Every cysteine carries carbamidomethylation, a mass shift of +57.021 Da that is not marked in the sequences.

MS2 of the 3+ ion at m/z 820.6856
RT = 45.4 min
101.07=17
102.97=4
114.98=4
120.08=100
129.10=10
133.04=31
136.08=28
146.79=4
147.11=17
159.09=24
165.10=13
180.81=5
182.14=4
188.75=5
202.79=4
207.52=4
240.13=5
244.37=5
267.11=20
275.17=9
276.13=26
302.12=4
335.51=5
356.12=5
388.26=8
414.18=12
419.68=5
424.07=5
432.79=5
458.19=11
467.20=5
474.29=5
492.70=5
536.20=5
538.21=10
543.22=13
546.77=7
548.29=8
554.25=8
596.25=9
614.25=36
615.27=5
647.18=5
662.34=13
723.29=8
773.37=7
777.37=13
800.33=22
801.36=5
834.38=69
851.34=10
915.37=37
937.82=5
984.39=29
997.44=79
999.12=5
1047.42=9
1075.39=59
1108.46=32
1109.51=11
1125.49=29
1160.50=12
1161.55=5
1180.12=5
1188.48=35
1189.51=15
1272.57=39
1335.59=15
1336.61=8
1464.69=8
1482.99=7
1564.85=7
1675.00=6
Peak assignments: 147.11 y1, 275.17 y2, 388.26 y3, 548.29 y4, 662.34 y5, 777.37 y6, 834.38 y7, 997.44 y8, 1125.49 y9, 1272.57 y10, 267.11 b2, 414.18 b3, 543.22 b4, 614.25 b5, 800.33 b6, 915.37 b7, 458.19 b7++, 1075.39 b8, 538.21 b8++, 1188.48 b9, 129.10 y1-H2O, 1108.46 y9-NH3, 554.25 y9-H2O++, 596.25 b5-H2O, 723.29 b11-H2O++, 276.13 FQ internal, 302.12 WD internal, 101.07 imm. Q, 120.08 imm. F, 133.04 imm. C(cam), 136.08 imm. Y, 159.09 imm. W
Peptide call: EHFEAWDCIFQYGDNCIQK - 0.95
Modified residues: only the fixed ones
Molecular formula: C109H150N28O34S2
Theoretical neutral mass: 2459.0311 Da
Intensity explained: 74%
Bonds covered: 17 of 18
Residues the ladder does not order: E1-H2

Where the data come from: The sample originates from Homo sapiens. Proteolytic enzyme: trypsin. The spectra were recorded with HCD fragmentation.